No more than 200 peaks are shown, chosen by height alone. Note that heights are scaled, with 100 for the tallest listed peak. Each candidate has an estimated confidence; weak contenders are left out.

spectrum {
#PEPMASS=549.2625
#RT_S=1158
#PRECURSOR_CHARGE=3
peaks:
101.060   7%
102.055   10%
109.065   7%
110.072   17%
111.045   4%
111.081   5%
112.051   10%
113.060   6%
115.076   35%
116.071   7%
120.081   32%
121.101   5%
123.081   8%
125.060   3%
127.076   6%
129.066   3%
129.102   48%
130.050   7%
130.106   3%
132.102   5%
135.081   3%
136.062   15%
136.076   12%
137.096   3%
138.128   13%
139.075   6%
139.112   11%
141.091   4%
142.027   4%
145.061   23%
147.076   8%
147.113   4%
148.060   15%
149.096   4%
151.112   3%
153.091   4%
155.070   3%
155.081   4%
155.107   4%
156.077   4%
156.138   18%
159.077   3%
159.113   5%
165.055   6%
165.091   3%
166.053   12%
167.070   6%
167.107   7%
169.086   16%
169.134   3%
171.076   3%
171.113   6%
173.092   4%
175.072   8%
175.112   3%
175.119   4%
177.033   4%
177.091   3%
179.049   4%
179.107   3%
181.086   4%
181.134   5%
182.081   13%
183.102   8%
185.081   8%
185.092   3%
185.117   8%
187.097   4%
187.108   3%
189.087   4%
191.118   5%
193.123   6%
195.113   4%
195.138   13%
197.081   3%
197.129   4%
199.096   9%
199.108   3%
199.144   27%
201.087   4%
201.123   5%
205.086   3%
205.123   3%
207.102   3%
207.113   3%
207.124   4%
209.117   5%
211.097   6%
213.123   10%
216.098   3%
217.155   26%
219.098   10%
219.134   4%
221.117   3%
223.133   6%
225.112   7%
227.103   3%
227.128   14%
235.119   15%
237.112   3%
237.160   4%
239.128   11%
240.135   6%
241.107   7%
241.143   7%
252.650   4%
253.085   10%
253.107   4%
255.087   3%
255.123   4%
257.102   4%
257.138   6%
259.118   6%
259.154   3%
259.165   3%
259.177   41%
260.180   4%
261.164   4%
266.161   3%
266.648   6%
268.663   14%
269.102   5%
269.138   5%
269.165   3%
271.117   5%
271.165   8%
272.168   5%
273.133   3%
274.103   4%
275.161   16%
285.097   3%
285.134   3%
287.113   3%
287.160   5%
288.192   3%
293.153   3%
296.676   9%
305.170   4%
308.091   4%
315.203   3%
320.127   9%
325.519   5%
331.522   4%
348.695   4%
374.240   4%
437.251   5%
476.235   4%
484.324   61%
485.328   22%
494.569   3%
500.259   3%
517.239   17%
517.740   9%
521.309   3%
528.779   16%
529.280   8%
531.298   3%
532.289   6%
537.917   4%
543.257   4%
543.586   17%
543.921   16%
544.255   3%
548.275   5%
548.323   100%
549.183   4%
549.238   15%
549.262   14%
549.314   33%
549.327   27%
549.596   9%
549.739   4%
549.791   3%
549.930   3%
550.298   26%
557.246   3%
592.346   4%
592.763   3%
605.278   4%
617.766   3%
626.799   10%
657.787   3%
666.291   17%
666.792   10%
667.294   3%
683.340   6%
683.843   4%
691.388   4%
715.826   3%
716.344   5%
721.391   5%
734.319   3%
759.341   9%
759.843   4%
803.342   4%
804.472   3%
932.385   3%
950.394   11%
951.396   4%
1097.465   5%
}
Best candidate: KSVPHFSEEEKEAE
Est. probability: 0.90
PTMs: none; Formula: C71H108N18O27; Precursor mass error: +1.5 ppm; Bond coverage: 11 of 13; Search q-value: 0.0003; Protein match: Neuroendocrine protein 7B2 (Scg5, P12961); Species: Mus musculus
Peak assignments: 102.055 imm E, 110.072 imm H, 120.081 imm F, 130.050 y1-18, 148.060 y1, 199.108 b2-17, 201.087 y2-18, 219.098 y2, 266.648 b5-17^2, 275.161 b5^2, 315.203 b3, 348.695 b6^2, 476.235 y4, 531.298 b5-18, 532.289 b5-17, 543.257 precursor-18^3, 543.586 precursor-17^3, 543.921 precursor-17^3 isotope, 544.255 precursor-17^3 2nd isotope, 549.262 precursor^3, 549.596 precursor^3 isotope, 549.930 precursor^3 2nd isotope, 605.278 y5, 617.766 y10^2, 666.291 y11^2, 666.792 y11^2 isotope, 667.294 y11^2 2nd isotope, 715.826 y12^2, 734.319 y6, 759.341 y13^2, 759.843 y13^2 isotope, 932.385 y8-18, 950.394 y8, 951.396 y8 isotope, 1097.465 y9

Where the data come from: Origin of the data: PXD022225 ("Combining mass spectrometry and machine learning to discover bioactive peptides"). Origin (species): Mus musculus. Sample details: material: brain; strain: C57BL/KS; genotype: Lepr db/+; health: lean control; time: age 15 weeks. Data were acquired on peptides that had not been treated with a protease. Precursor fragmentation: HCD.